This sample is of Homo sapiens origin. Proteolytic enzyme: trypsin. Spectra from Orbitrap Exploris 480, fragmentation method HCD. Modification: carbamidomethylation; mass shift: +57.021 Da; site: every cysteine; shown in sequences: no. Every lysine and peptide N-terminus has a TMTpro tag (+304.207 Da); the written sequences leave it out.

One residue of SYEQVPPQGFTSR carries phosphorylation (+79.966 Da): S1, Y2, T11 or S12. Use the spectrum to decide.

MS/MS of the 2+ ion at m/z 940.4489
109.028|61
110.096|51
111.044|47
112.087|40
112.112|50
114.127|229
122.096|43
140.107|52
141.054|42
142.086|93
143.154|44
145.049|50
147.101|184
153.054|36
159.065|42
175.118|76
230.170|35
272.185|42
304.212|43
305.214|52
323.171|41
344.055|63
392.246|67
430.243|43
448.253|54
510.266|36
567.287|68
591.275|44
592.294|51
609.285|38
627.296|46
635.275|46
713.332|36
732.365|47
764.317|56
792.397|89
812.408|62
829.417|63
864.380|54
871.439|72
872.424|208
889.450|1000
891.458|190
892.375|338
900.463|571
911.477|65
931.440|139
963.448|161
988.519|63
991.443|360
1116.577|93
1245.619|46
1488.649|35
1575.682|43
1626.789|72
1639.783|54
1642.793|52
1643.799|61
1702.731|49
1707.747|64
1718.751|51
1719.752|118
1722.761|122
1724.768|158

Looking at b1 at 392.246 and y12 at 1488.649, the match is with Y2, not with S1. ion(s): y8 at 889.450, b4 at 892.375 and b5 at 991.443 | fits: Y2 | does not fit: T11. The ions y8 at 889.450, b4 at 892.375 and b5 at 991.443 fit Y2 and not S12. Y2 carries the modification: SY[Phospho]EQVPPQGFTSR.

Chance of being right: 0.99
Peak identities: 889.450: y8, 991.443: b5, 892.375: b4, 872.424: y8-NH3, 891.458: prec-H3PO4++, 963.448: a5, 931.440: prec-H2O++, 1116.577: y10, 792.397: y7, 175.118: y1, 871.439: y8-H2O, 567.287: y5, 392.246: b1, 988.519: y9, 764.317: b3, 864.380: a4, 305.214: whole tag, 635.275: b2, 1245.619: y11, 323.171: internal PPQ, 112.087: Imm-R-NH3, 510.266: y4, 1488.649: y12